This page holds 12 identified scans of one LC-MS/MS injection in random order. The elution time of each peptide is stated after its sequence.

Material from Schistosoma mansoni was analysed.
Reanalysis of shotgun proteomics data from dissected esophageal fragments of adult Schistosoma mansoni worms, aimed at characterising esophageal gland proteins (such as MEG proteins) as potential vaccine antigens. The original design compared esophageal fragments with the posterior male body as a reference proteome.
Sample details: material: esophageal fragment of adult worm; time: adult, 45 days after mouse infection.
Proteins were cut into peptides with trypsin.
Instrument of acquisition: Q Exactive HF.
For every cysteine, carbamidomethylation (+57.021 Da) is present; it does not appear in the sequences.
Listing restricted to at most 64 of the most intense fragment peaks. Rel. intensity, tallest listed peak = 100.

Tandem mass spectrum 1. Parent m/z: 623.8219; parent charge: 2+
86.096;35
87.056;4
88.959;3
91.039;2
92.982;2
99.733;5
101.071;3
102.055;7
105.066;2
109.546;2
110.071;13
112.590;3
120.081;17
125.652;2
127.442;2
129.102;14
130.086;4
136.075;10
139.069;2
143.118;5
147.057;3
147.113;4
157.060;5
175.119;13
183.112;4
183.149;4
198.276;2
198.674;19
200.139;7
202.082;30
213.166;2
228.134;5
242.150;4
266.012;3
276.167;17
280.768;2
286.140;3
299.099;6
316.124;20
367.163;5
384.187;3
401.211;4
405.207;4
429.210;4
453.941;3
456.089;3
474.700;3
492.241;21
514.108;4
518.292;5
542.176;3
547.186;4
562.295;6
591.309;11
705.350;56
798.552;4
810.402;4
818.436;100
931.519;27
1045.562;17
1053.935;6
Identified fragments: 86.096 -> imm L/I | 87.056 -> imm N | 102.055 -> imm E | 175.119 -> y1 | 200.139 -> int NL-28 | 202.082 -> b2 | 228.134 -> int NL | 276.167 -> y2 | 299.099 -> b3-17 | 316.124 -> b3 | 401.211 -> y7-17^2 | 405.207 -> y3 | 429.210 -> b4 | 492.241 -> y4 | 591.309 -> y5 | 705.350 -> y6 | 818.436 -> y7 | 931.519 -> y8 | 1045.562 -> y9
Best match: SNNLLNVSETR
Conf.: firm, 99%
Recorded at 39.3 min

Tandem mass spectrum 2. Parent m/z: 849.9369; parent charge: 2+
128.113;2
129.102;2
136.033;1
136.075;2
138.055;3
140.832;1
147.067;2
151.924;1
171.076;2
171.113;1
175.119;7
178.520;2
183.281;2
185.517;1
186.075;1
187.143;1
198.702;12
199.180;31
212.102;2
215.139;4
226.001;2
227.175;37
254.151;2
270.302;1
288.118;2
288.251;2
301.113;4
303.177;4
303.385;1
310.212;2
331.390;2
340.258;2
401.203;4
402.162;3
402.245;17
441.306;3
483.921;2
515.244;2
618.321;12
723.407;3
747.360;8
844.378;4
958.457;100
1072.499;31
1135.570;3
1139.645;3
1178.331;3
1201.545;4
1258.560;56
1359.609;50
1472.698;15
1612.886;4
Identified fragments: 175.119 -> y1 | 187.143 -> int LT-28 | 199.180 -> a2 | 212.102 -> int NP | 215.139 -> int LT | 227.175 -> b2 | 288.118 -> int TGE | 301.113 -> int GEN | 303.177 -> y2 | 340.258 -> b3 | 401.203 -> int LTGE | 402.162 -> int TGEN | 402.245 -> y3 | 441.306 -> b4 | 618.321 -> y5 | 723.407 -> b7-18 | 747.360 -> y6 | 844.378 -> y7-17 | 958.457 -> y8 | 1072.499 -> y9 | 1201.545 -> y10 | 1258.560 -> y11 | 1359.609 -> y12 | 1472.698 -> y13
Best match: LLLTGENPNETDVQR
Conf.: firm, 99%
Recorded at 44.4 min

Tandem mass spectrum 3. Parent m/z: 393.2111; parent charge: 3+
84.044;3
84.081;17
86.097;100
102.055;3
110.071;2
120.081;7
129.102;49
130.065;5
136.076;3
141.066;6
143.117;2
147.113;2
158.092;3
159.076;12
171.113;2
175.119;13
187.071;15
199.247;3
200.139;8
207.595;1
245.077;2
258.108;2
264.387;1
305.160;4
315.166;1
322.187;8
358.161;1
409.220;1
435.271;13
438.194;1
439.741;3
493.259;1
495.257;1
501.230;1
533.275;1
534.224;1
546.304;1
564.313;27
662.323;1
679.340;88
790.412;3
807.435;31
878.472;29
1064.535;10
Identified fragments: 84.044 -> imm E-18 | 84.081 -> imm K-17 | 86.097 -> imm L/I | 102.055 -> imm E | 120.081 -> imm F | 143.117 -> a2 | 158.092 -> y1-17 | 159.076 -> int GE-28 | 171.113 -> b2 | 175.119 -> y1 | 187.071 -> int GE | 200.139 -> int AK | 245.077 -> int DE | 258.108 -> int GEA | 305.160 -> y2-17 | 315.166 -> int AKD | 322.187 -> y2 | 358.161 -> int DEL | 435.271 -> y3 | 439.741 -> y7^2 | 495.257 -> y8-18^2 | 546.304 -> y4-18 | 564.313 -> y4 | 679.340 -> y5 | 790.412 -> y6-17 | 807.435 -> y6 | 878.472 -> y7 | 1064.535 -> y9
Best match: IGEAKDELFR
Conf.: firm, 99%
Recorded at 36.9 min

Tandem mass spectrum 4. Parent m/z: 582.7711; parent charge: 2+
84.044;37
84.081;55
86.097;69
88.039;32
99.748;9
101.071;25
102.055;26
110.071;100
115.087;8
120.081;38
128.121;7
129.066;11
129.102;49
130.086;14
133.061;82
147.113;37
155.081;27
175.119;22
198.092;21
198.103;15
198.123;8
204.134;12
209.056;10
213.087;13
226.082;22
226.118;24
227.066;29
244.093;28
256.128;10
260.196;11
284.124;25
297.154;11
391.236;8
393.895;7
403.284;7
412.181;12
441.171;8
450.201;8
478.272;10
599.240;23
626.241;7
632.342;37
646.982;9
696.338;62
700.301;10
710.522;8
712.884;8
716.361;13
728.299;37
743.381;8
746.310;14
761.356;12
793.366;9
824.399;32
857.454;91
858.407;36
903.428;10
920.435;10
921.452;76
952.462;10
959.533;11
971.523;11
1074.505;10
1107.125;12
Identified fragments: 84.044 -> imm Q-17 | 84.081 -> imm K-17 | 86.097 -> imm L/I | 88.039 -> a1 | 101.071 -> imm Q | 129.102 -> y1-18 | 130.086 -> y1-17 | 147.113 -> y1 | 226.082 -> b2-18 | 227.066 -> b2-17 | 244.093 -> b2 | 260.196 -> y2 | 297.154 -> int PQA | 391.236 -> y3 | 478.272 -> y4 | 632.342 -> y6-64 | 696.338 -> y6 | 824.399 -> y7 | 857.454 -> y8-64 | 921.452 -> y8
Best match: DQPQAM[Oxidation]SMLK
Conf.: firm, 98%
Recorded at 32.4 min

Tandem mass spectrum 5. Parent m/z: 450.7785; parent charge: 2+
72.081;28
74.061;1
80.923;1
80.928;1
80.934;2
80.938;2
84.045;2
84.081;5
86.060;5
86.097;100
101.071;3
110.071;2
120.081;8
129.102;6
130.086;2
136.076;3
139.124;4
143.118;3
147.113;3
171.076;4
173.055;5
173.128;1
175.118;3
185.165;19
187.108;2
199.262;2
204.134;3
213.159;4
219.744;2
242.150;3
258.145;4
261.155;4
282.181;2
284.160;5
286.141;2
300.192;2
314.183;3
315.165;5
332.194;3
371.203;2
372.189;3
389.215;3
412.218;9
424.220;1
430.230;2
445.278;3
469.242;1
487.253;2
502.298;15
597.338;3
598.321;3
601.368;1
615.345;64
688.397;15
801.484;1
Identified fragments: 72.081 -> imm V | 84.045 -> imm Q-17 | 84.081 -> imm K-17 | 86.097 -> imm L/I | 101.071 -> imm Q | 129.102 -> y1-18 | 130.086 -> y1-17 | 147.113 -> y1 | 185.165 -> a2 | 187.108 -> int SV | 213.159 -> b2 | 242.150 -> int LQ | 261.155 -> y2 | 282.181 -> b3-18 | 300.192 -> b3 | 371.203 -> y3-18 | 372.189 -> y3-17 | 389.215 -> y3 | 502.298 -> y4 | 601.368 -> y5 | 688.397 -> y6 | 801.484 -> y7
Best match: VLSVLQNK
Conf.: firm, 99%
Recorded at 36.6 min

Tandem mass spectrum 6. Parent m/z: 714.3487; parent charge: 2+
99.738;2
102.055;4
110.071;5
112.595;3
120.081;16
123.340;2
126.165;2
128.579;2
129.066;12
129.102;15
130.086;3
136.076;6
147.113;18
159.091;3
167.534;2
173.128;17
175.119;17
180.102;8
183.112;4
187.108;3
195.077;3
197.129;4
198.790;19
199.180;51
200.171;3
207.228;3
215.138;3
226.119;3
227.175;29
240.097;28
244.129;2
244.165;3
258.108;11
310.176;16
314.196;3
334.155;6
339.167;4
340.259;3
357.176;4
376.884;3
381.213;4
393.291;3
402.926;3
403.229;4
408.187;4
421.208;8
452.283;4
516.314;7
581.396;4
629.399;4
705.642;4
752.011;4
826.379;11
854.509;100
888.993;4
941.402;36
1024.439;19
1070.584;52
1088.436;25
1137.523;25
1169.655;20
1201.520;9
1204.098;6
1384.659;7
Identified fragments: 102.055 -> imm E | 129.102 -> y1-18 | 130.086 -> y1-17 | 136.076 -> imm Y | 147.113 -> y1 | 199.180 -> a2 | 227.175 -> b2 | 310.176 -> y2 | 339.167 -> int NLE-18 | 340.259 -> b3 | 357.176 -> int NLE | 421.208 -> y3-18 | 826.379 -> y6 | 941.402 -> y7 | 1024.439 -> y8-64 | 1088.436 -> y8 | 1137.523 -> y9-64 | 1201.520 -> y9
Best match: ILLM[Oxidation]DCNLEYK
Conf.: firm, 99%
Recorded at 50.8 min

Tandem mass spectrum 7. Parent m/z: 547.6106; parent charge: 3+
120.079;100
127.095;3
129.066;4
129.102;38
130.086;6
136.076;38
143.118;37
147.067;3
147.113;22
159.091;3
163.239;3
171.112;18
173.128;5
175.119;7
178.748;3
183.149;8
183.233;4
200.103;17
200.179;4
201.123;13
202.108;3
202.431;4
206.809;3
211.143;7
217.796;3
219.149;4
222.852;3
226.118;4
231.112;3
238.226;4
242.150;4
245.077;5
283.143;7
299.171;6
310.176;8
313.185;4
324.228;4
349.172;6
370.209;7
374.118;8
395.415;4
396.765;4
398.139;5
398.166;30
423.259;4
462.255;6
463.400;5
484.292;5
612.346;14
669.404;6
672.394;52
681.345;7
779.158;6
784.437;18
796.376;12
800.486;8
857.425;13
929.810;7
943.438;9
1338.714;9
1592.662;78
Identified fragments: 120.079 -> imm F | 129.102 -> y1-18 | 130.086 -> y1-17 | 136.076 -> imm Y | 143.118 -> a2 | 147.113 -> y1 | 171.112 -> b2 | 242.150 -> b3 | 299.171 -> int VAQ | 310.176 -> y2 | 313.185 -> int AQL | 370.209 -> b4 | 374.118 -> int DEE | 423.259 -> y3 | 681.345 -> y5 | 796.376 -> y6 | 943.438 -> y7
Best match: AVAQLSQFDEELYK
Conf.: firm, 99%
Likely interfering peptide: KAGGLGQMNIPLLSDK (3+), giving 349.172 -> y3 | 462.255 -> y4 | 612.346 -> b7 | 672.394 -> y6 | 857.425 -> b9
Recorded at 58.0 min

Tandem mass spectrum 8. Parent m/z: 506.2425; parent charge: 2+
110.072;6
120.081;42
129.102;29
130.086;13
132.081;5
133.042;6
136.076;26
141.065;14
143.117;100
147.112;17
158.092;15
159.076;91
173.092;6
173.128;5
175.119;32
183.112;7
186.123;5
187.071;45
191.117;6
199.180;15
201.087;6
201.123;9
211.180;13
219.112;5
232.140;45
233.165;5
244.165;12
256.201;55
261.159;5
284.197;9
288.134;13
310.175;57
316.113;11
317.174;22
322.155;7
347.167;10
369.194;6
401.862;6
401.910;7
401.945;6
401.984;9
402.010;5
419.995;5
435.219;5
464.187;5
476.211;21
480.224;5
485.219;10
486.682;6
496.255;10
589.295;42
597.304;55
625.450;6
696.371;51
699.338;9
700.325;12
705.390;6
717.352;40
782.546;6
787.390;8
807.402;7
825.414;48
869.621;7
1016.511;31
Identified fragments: 129.102 -> y1-18 | 130.086 -> y1-17 | 136.076 -> imm Y | 147.112 -> y1 | 159.076 -> a2 | 187.071 -> b2 | 310.175 -> y2 | 316.113 -> b3 | 496.255 -> y3 | 597.304 -> y4 | 696.371 -> y5 | 807.402 -> y6-18 | 825.414 -> y6
Best match: DAEVTWYK
Conf.: firm, 99%
Recorded at 44.9 min

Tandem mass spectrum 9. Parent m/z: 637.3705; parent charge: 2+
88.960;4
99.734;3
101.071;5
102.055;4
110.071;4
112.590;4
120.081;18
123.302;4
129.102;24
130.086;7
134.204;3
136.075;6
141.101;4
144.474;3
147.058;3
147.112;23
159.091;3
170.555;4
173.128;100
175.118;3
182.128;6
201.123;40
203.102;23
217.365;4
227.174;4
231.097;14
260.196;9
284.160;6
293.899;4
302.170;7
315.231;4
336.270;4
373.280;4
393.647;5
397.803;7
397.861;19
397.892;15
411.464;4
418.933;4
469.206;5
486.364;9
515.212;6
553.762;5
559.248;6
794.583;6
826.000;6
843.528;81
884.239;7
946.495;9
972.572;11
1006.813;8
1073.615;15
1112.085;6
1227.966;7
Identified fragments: 102.055 -> imm E | 129.102 -> y1-18 | 130.086 -> y1-17 | 147.112 -> y1 | 173.128 -> a2 | 201.123 -> b2 | 203.102 -> int TE-28 | 227.174 -> int LL | 231.097 -> int TE | 260.196 -> y2 | 284.160 -> b3-18 | 302.170 -> b3 | 373.280 -> y3 | 486.364 -> y4 | 843.528 -> y8 | 972.572 -> y9 | 1073.615 -> y10
Best match: SLTEGSNVLLLK
Conf.: firm, 99%
Recorded at 53.4 min

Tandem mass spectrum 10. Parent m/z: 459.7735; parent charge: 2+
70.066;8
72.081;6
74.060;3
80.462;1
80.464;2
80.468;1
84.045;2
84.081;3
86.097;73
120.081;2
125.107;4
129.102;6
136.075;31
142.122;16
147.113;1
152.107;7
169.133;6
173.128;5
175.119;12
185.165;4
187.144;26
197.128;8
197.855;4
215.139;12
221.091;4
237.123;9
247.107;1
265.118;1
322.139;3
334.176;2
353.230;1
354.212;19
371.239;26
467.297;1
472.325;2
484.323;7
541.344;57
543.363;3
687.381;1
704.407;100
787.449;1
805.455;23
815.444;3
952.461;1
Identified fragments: 70.066 -> imm P | 72.081 -> imm V | 74.060 -> imm T | 86.097 -> imm L/I | 136.075 -> imm Y | 175.119 -> y1 | 187.144 -> a2 | 197.128 -> b2-18 | 215.139 -> b2 | 221.091 -> int YG | 237.123 -> int TY-28 | 247.107 -> int TY-18 | 265.118 -> int TY | 322.139 -> int TYG | 334.176 -> int YGL | 353.230 -> y3-18 | 354.212 -> y3-17 | 371.239 -> y3 | 467.297 -> y4-17 | 484.323 -> y4 | 541.344 -> y5 | 687.381 -> y6-17 | 704.407 -> y6 | 787.449 -> y7-18 | 805.455 -> y7
Best match: LTYGLPVR
Conf.: firm, 99%
Recorded at 45.5 min

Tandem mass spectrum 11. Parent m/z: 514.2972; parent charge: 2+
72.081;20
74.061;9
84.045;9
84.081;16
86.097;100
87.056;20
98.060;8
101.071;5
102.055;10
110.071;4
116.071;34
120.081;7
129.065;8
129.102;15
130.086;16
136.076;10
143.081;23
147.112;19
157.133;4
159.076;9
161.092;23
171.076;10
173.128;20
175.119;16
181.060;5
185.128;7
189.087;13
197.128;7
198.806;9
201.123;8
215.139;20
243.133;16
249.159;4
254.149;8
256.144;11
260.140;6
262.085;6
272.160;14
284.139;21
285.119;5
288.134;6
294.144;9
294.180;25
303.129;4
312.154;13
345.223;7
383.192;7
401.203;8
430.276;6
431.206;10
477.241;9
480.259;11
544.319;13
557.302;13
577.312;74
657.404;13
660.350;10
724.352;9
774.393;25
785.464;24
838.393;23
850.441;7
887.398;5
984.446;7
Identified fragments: 84.045 -> imm E-18 | 86.097 -> imm L/I | 87.056 -> imm N | 101.071 -> imm Q | 102.055 -> imm E | 175.119 -> y1 | 215.139 -> a2 | 243.133 -> b2 | 430.276 -> y4 | 544.319 -> y5 | 657.404 -> y6 | 785.464 -> y7
Best match: LEQLNALAR
Conf.: firm, 99%
Likely interfering peptide: STNM[Oxidation]PWFK (2+), giving 147.112 -> y1 | 189.087 -> b2 | 294.180 -> y2 | 303.129 -> b3 | 480.259 -> y3 | 577.312 -> y4 | 724.352 -> y5 | 838.393 -> y6
Recorded at 40.9 min

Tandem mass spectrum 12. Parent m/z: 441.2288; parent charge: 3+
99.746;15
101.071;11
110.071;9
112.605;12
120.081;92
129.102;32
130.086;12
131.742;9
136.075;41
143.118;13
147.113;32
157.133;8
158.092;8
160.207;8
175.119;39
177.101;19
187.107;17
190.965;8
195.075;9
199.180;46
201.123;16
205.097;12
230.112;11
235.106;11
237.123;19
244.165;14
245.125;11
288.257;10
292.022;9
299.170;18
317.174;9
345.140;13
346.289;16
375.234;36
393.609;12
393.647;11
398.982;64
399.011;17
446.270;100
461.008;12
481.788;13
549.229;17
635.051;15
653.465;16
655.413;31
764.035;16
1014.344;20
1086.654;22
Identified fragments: 101.071 -> imm Q | 120.081 -> imm F | 158.092 -> y1-17 | 175.119 -> y1 | 230.112 -> b2 | 245.125 -> y2-17 | 345.140 -> b3 | 375.234 -> y3 | 446.270 -> y4 | 549.229 -> b5
Best match: TQDFGIDVAISR
Conf.: firm, 99%
Recorded at 56.5 min